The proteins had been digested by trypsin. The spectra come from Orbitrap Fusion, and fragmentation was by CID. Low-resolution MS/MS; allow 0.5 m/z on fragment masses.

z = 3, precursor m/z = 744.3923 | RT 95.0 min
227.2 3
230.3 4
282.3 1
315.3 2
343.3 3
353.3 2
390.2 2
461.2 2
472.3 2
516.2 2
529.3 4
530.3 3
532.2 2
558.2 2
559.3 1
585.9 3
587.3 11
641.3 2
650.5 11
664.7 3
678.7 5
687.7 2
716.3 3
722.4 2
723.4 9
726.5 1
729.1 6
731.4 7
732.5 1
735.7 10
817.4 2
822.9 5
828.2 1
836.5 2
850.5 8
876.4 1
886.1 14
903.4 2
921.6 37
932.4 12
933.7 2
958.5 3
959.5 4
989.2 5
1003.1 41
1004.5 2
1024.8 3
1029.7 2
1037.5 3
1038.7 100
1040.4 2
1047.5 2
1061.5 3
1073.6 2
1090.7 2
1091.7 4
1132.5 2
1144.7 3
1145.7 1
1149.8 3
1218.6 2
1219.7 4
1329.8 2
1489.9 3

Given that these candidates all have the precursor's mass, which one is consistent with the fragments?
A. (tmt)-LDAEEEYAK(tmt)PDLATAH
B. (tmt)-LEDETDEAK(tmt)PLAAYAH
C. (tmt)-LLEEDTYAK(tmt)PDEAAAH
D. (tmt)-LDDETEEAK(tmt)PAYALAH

B ((tmt)-LEDETDEAK(tmt)PLAAYAH). Count the b and y ions that match: 6 for A, 21 for B, 6 for C and 10 for D.

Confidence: almost certain, 99%
Labelled peaks:
y2: 227.2
y3: 390.2
y9++: 585.9
y10++: 650.5
y13++: 822.9
b1: 343.3
b2: 472.3
b3: 587.3
b4: 716.3
b5: 817.4
b6: 932.4
b7: 1061.5
b8: 1132.5
b9: 1489.9
b11++: 850.5
b12++: 886.1
b13++: 921.6
b14++: 1003.1
b15++: 1038.7
b15-H2O++: 1029.7